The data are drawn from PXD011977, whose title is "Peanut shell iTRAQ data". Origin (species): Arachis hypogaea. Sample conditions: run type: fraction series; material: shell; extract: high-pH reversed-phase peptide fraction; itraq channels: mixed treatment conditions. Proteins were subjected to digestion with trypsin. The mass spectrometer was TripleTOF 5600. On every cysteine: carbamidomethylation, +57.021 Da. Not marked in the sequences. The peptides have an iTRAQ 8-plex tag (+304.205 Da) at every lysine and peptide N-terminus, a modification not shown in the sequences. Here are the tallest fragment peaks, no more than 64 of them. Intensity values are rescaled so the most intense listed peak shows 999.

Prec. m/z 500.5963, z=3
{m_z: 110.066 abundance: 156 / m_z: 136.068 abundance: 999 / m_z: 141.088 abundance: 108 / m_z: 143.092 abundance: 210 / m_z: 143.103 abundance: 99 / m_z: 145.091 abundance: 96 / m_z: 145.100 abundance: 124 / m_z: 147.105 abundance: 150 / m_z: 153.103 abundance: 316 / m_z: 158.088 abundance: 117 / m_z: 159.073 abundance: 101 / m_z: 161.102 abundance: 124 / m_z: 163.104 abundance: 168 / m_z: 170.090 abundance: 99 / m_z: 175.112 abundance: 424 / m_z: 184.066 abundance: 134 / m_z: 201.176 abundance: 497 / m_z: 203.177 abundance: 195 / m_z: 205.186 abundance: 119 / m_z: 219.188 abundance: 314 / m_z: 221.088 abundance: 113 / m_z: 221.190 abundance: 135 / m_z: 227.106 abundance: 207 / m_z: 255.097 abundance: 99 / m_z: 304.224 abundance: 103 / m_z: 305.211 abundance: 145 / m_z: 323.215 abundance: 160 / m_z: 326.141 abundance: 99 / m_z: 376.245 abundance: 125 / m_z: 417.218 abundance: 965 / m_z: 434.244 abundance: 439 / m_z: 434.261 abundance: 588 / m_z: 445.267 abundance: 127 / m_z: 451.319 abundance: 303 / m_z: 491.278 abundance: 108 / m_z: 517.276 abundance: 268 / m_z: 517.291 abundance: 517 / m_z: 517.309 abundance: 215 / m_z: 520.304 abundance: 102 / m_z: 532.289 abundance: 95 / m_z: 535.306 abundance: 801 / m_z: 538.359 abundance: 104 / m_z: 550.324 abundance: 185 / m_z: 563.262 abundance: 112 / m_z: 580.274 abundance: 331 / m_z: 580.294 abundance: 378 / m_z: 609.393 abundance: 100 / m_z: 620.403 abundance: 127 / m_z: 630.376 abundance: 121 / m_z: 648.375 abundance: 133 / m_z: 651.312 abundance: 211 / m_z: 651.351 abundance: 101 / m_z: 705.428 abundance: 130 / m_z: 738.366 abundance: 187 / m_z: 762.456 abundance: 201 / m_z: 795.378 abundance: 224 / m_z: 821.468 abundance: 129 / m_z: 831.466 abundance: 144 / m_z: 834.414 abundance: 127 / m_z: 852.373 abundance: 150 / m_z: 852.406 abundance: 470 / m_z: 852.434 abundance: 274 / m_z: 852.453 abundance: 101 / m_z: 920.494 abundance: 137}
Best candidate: ETIGGSAYGGQR
Est. probability: 99%
Mods: only the fixed ones
Formula: C56[13C]7H102N19[15N]O22
Calculated mass: 1498.7683 Da
Precursor error: -0.8 ppm
Bond coverage: 8 of 11
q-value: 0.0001
Order taken from the database: G9-R12
Labelled peaks:
whole tag	305.21
y4	417.22
b1	434.26
b2-H2O	517.29
b2	535.31
y5-NH3	563.26
y5	580.27
a3	620.40
b3-H2O	630.38
b3	648.38
y6	651.31
y7	738.37
y8	795.38
b6-H2O	831.47
y9	852.41
b7	920.49